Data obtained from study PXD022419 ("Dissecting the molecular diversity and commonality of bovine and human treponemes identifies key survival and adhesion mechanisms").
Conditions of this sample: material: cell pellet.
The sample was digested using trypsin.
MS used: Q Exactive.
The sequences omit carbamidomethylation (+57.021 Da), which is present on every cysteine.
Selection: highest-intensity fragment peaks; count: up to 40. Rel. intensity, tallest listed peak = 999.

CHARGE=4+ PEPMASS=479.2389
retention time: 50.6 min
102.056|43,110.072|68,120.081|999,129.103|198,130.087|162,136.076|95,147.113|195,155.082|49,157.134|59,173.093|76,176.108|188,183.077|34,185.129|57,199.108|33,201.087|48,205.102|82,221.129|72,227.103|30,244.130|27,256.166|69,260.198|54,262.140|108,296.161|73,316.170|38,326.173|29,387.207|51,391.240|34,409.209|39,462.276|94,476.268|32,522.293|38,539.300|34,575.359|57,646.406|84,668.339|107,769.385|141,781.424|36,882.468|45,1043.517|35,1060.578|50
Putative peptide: KYDYSPEFEHLLSSAK
Confidence: toss-up
Runners-up: HLYDFSESNLVSDFLK, long shot
Different peptides fit this precursor.
Fragment matches for the leading candidate:
102.056: imm(E)
110.072: imm(H)
120.081: imm(F)
129.103: y1-H2O
130.087: y1-NH3
136.076: imm(Y)
147.113: y1
199.108: internal PE-CO
227.103: internal PE